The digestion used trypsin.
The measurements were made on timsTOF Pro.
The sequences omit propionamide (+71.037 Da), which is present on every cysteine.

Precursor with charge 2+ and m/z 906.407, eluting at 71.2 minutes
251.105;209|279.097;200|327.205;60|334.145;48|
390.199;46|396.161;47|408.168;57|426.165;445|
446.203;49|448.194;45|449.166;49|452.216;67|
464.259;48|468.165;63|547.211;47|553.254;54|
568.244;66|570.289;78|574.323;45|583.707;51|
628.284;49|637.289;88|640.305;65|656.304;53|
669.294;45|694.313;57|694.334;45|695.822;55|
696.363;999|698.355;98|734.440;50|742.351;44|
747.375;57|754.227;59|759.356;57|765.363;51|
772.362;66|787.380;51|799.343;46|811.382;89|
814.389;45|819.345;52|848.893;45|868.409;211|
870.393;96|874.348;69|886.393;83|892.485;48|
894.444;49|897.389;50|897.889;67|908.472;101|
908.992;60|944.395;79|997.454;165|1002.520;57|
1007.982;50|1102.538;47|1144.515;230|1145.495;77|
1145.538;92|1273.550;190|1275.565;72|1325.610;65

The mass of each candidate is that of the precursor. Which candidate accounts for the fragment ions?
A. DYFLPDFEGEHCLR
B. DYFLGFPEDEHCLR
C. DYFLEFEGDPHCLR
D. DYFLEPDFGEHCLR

C.

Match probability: 99%
Assignments: y5 (696.363) | y6 +D (811.382) | y7 +G (868.409) | y8 +E (997.454) | y9 +F (1144.515) | y10 +E (1273.550) | y10++ (637.289) | y13++ +YFL (848.893) | b2 +DY (279.097) | b3 +F (426.165) | b7 (944.395) | b13++ (819.345) | y10-H2O++ (628.284) | a2 (251.105) | precursor-H2O++ (897.389) | precursor-NH3++ (897.889) | int. FLE (390.199) | int. FEGD (449.166)